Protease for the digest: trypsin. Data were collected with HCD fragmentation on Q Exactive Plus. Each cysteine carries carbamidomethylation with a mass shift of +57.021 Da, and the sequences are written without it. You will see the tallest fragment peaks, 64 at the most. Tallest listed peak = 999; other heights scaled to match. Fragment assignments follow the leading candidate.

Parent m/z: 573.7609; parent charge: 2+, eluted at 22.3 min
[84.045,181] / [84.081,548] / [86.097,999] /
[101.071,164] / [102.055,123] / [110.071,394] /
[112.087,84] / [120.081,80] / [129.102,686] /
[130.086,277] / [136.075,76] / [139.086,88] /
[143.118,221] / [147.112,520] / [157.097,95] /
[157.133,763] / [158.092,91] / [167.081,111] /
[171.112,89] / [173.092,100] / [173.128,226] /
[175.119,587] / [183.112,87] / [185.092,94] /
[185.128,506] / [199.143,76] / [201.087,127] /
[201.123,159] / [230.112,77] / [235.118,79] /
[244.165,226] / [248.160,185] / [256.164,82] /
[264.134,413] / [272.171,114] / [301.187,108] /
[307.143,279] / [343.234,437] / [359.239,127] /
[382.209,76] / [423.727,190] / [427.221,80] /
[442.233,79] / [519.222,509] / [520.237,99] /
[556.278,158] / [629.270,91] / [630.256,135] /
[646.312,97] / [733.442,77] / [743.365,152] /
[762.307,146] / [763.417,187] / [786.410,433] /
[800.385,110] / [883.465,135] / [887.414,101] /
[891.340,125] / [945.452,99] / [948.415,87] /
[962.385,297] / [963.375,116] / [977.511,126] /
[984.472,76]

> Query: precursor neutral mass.
1145.507 Da, the result of (m/z minus 1.00728) times 2.

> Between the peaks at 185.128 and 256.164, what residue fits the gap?
The peaks are 71.036 apart, matching alanine (A) with residue mass 71.037.

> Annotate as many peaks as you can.
- 84.045: immonium E-H2O
- 84.081: immonium K-NH3
- 86.097: immonium L/I
- 101.071: immonium Q
- 102.055: immonium E
- 129.102: y1-H2O
- 130.086: y1-NH3
- 147.112: y1
- 157.133: a2
- 185.128: b2
- 256.164: b3
- 307.143: y2
- 519.222: y4
- 629.270: y5-H2O
- 630.256: y5-NH3
- 762.307: y6
- 962.385: y8

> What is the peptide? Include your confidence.
ALAEDQPDCK (prob. 0.99)